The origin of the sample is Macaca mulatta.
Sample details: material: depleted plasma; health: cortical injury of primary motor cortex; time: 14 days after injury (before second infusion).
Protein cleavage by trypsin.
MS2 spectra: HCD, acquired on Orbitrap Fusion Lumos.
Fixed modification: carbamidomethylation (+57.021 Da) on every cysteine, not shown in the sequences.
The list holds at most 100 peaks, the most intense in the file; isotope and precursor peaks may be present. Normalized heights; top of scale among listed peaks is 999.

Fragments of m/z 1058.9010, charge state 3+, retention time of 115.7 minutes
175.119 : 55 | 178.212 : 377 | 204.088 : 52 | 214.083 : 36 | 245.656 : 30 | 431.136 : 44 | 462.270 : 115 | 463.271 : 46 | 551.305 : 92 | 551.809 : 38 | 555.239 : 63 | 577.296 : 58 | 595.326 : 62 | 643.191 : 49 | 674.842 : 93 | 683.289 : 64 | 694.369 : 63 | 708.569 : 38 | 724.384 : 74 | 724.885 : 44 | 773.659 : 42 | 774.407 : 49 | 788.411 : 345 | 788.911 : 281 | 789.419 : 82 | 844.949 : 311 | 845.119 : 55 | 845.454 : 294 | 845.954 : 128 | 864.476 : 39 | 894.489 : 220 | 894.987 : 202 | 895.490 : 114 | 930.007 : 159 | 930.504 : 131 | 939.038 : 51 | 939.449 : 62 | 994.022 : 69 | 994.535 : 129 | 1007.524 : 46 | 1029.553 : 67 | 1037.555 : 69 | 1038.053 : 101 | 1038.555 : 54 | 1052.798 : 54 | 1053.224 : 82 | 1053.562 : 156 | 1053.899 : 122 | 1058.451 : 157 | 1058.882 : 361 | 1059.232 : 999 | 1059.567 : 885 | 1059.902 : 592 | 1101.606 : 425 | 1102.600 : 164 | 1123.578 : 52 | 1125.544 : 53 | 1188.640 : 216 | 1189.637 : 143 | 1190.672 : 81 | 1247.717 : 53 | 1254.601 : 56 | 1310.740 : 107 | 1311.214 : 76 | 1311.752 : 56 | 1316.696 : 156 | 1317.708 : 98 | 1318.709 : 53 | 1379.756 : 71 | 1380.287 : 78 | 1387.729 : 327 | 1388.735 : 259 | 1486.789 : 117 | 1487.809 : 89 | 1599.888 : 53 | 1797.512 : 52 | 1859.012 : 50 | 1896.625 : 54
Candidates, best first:
1. SCGLHQLLRGPEVQLVAQSPWLKDSLSR - 90%
Precursor neutral mass: 3173.681 Da
Residues whose order the peaks leave open: S1-H5, L7-E12, P20-K23, S25-S27
Interpreted peaks:
m/z 175.12: y1
m/z 462.27: y4
m/z 577.30: y5
m/z 1101.61: y9
m/z 551.31: y9^2+
m/z 1188.64: y10
m/z 1316.70: y11
m/z 1387.73: y12
m/z 694.37: y12^2+
m/z 1486.79: y13
m/z 1599.89: y14
m/z 864.48: y15^2+
m/z 1310.74: y23^2+
m/z 555.24: b5
m/z 683.29: b6
m/z 674.84: b12^2+
m/z 724.38: b13^2+
m/z 788.41: b14^2+
m/z 844.95: b15^2+
m/z 894.49: b16^2+
m/z 1859.01: b17
m/z 930.01: b17^2+
m/z 994.02: b18^2+
m/z 1037.56: b19^2+
m/z 1053.22: parent-NH3^3+
m/z 463.27: y4 M+1
m/z 551.81: y9^2+ M+1
m/z 724.89: b13^2+ M+1
m/z 788.91: b14^2+ M+1
m/z 789.42: b14^2+ M+2
m/z 845.45: b15^2+ M+1
m/z 845.95: b15^2+ M+2
m/z 894.99: b16^2+ M+1
m/z 895.49: b16^2+ M+2
m/z 930.50: b17^2+ M+1
m/z 1038.05: b19^2+ M+1
m/z 1038.56: b19^2+ M+2
m/z 1053.56: parent-NH3^3+ M+1
m/z 1053.90: parent-NH3^3+ M+2
m/z 1102.60: y9 M+1
m/z 1189.64: y10 M+1
m/z 1317.71: y11 M+1
m/z 1318.71: y11 M+2
m/z 1388.74: y12 M+1